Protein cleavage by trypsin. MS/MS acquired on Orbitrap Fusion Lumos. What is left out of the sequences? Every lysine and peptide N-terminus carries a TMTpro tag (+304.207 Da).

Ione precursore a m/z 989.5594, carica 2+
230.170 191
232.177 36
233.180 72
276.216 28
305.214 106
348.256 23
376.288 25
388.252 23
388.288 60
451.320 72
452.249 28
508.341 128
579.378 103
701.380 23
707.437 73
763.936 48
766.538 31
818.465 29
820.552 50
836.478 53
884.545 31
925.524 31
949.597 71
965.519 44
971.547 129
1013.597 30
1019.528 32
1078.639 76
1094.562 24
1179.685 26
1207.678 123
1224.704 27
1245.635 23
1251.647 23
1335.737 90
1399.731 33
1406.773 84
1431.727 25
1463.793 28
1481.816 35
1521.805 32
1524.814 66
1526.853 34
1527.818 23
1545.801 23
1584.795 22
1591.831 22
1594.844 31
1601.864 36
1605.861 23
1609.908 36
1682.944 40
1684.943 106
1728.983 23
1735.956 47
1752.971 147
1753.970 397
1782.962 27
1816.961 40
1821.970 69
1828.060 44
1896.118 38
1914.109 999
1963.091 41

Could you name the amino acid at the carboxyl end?
It is lysine (K).

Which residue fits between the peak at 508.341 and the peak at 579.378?
Gap 71.037: alanine (A), residue mass 71.037.

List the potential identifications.
M(ox)KEEEQAGK
Confidence: almost certain, 99%

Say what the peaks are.
intact tag at 305.214, y1 at 451.320, b1 at 452.249, y2 at 508.341, y3 at 579.378, y4 at 707.437, y8++ at 763.936, y5-H2O at 818.465, b2-CH4SO at 820.552, y5 at 836.478, b2 at 884.545, b3-CH4SO at 949.597, y6 at 965.519, b3 at 1013.597, b4-CH4SO at 1078.639, y7 at 1094.562, b5-CH4SO at 1207.678, b6-CH4SO at 1335.737, b6 at 1399.731, b7-CH4SO at 1406.773, b8-CH4SO at 1463.793, y8 at 1526.853

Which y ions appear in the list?
y1, y2, y3, y4, y5, y6, y7 and y8.

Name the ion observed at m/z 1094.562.
The peak at m/z 1094.562 belongs to y7, i.e. the last 7 residues (EEEQAGK), charge 1+.

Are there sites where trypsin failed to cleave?
1 missed: after K2.